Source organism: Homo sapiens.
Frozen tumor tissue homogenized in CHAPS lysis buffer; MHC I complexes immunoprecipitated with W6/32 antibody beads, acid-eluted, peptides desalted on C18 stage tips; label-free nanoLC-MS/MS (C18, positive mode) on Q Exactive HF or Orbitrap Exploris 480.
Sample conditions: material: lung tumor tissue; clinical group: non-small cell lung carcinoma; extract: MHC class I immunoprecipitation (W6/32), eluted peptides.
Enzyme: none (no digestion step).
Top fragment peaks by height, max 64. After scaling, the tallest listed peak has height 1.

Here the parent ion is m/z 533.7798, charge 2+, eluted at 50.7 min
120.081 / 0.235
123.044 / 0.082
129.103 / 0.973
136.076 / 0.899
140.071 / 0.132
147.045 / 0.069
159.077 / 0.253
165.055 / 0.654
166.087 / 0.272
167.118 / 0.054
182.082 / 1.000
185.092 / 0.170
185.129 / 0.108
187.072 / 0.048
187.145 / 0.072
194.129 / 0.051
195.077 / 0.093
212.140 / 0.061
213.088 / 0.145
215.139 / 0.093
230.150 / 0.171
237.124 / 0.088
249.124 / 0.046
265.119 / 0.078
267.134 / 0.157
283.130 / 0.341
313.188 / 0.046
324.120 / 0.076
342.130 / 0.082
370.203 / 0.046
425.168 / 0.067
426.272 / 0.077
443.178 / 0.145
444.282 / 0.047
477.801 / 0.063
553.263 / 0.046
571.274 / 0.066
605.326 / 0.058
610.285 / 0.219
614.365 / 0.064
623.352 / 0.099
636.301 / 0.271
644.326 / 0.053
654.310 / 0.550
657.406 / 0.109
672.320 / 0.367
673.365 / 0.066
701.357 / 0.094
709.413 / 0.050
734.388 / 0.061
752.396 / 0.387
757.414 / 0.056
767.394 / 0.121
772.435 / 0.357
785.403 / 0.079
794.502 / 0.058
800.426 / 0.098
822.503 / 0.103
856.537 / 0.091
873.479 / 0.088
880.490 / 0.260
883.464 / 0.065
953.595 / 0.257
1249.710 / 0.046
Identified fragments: y1 at 166.09; y2 at 267.13; y5 at 623.35; y6 at 752.40; y7 at 880.49; b2 at 187.07; b6 at 701.36; b7 at 800.43; y2-H2O at 249.12; y6-H2O at 734.39; b8-H2O at 883.46; a2 at 159.08; a6 at 673.37; a7 at 772.44; imm. F at 120.08
Best match: DAKERTVTF
Confidence: high, 99%
Other possibilities: none close
Theoretical neutral mass: 1065.5455 Da | Precursor error: -0.4 ppm | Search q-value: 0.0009 | Protein match: Nuclear receptor subfamily 1 group D member 2 (NR1D2, Q14995) | Location: 455-463 | Taxon: Homo sapiens | Measured neutral mass: 1065.545 Da